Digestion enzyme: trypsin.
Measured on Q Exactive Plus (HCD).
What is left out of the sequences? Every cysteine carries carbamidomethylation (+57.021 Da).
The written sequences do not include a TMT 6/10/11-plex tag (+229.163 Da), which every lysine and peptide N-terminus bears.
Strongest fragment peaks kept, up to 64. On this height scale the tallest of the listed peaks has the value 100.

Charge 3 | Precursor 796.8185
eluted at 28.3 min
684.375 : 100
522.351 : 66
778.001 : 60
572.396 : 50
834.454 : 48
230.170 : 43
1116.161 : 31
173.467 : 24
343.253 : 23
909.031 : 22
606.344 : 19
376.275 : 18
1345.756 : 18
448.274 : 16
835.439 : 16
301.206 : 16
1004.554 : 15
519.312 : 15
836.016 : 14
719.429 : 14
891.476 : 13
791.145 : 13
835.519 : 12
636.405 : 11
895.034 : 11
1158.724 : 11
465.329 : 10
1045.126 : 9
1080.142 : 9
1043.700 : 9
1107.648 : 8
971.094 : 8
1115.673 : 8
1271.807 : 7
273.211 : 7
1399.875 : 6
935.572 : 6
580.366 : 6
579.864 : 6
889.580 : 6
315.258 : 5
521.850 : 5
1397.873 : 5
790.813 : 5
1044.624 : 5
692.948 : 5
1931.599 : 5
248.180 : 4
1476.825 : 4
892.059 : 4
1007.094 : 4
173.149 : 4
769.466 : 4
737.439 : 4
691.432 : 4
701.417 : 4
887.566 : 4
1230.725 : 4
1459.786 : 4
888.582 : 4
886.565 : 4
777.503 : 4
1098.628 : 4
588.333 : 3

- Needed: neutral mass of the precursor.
  2387.434 Da; that is (m/z − 1.00728) times 3.

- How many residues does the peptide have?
  Number of residues: 16.

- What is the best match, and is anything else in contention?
  AFASLN[Deamidated]GLLIDNKPVK (confidence 0.99)

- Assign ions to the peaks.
  230.170 whole tag | 273.211 a1 | 301.206 b1 | 376.275 y1 | 448.274 b2 | 465.329 y4++ | 519.312 b3 | 522.351 y5++ | 572.396 y3 | 579.864 y6++ | 580.366 y6++ isotope | 588.333 b4-H2O | 606.344 b4 | 636.405 y7++ | 691.432 a5 | 692.948 y8++ | 701.417 b5-H2O | 719.429 b5 | 778.001 y10++ | 790.813 p-H2O+++ | 791.145 p-NH3+++ | 834.454 b6 | 835.519 y11++ | 836.016 y11++ isotope | 891.476 b7 | 892.059 y12++ | 909.031 b13++ | 935.572 y13++ | 971.094 y14++ | 1004.554 b8 | 1007.094 b15++ | 1043.700 y5 | 1044.624 y15++ | 1045.126 y15++ isotope | 1158.724 y6 | 1230.725 b10 | 1271.807 y7 | 1345.756 b11 | 1459.786 b12

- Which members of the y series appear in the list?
  y1, y3, y4, y5, y6, y7, y8, y10, y11, y12, y13, y14 and y15.

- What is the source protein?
  Putative RNA annealing protein (CTHT_0005620, G0RY68, Chaetomium thermophilum), residues 155 to 170.

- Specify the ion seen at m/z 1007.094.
  The identity of the m/z 1007.094 peak is b15++: the first 15 residues (AFASLNGLLIDNKPV), charge 2+.